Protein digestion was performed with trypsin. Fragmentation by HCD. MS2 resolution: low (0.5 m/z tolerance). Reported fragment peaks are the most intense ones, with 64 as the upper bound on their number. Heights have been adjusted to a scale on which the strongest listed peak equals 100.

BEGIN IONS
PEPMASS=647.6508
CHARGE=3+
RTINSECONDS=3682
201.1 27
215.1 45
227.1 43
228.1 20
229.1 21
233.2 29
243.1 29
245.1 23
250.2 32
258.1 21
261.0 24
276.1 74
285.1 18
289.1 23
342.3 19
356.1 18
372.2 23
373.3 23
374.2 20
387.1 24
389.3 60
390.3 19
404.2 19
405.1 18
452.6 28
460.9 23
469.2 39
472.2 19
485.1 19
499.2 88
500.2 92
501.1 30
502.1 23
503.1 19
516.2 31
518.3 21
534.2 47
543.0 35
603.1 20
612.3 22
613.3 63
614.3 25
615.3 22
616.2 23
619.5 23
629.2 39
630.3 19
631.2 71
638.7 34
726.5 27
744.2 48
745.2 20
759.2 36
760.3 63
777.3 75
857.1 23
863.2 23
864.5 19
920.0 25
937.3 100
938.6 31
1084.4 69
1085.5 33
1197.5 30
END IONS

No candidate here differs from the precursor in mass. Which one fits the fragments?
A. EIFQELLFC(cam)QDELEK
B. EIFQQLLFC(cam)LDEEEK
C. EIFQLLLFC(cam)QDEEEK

Answer: C (EIFQLLLFC(cam)QDEEEK). Matched fragment ions of the b and y series: 7 for A, 7 for B and 16 for C.

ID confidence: 0.99
What each peak is:
| m/z | ion |
|---|---|
| 276.1 | y2 |
| 534.2 | y4 |
| 777.3 | y6 |
| 389.3 | y6++ |
| 937.3 | y7 |
| 469.2 | y7++ |
| 1084.4 | y8 |
| 543.0 | y8++ |
| 1197.5 | y9 |
| 243.1 | b2 |
| 518.3 | b4 |
| 258.1 | y2-H2O |
| 387.1 | y3-H2O |
| 372.2 | b3-H2O |
| 500.2 | b4-H2O |
| 613.3 | b5-H2O |
| 726.5 | b6-H2O |
| 215.1 | a2 |
| 631.2 | b5 or y5-H2O |
| 501.1 | b4-H2O isotope |
| 1085.5 | y8 isotope |